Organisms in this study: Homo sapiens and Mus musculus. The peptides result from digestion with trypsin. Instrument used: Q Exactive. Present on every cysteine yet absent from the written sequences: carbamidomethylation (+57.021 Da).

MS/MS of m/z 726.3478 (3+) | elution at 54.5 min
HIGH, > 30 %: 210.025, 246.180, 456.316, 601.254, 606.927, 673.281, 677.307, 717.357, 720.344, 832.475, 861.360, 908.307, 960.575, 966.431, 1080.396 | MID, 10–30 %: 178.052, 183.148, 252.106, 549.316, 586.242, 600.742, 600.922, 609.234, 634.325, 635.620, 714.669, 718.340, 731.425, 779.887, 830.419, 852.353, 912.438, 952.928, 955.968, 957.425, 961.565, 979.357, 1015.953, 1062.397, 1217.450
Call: H(+15.99)NSYTCEATHKTSTSPIVK 35%
Precursor neutral mass: 2176.022 Da
Assigned peaks: 246.180 (y2), 456.316 (y4), 549.316 (y10++), 609.234 (b10++), 673.281 (b11++), 720.344 (p-H2O+++), 731.425 (y7), 779.887 (y14++), 830.419 (y15++), 832.475 (y8), 852.353 (b15-H2O++), 861.360 (b15++), 908.307 (b7), 957.425 (b17-H2O++), 960.575 (y9), 966.431 (b17++), 979.357 (b8), 1015.953 (b18++), 1062.397 (b9-H2O), 1080.396 (b9), 1217.450 (b10)